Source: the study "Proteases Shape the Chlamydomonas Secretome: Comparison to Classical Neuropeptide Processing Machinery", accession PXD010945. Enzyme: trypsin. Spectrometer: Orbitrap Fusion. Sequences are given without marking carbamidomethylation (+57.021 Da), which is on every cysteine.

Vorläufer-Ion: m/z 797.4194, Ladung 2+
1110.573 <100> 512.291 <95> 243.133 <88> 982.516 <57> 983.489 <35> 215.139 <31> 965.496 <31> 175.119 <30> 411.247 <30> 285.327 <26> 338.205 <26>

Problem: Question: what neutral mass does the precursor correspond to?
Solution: Computed: 1592.824 Da. Method: (m/z − 1.00728) × 2.

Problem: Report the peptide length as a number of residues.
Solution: Its length is 13 residues.

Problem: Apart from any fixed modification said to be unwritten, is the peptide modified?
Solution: No, none.

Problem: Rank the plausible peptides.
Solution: ELLQQEQNVTHVR (confident, 99%)

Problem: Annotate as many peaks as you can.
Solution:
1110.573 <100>[y9] 512.291 <95>[y4] 243.133 <88>[b2] 982.516 <57>[y8] 983.489 <35>[b8] 215.139 <31>[a2] 965.496 <31>[y8-NH3] 175.119 <30>[y1] 411.247 <30>[y3] 285.327 <26>[n/a] 338.205 <26>[b3-H2O]

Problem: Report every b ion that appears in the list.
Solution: b2 and b8.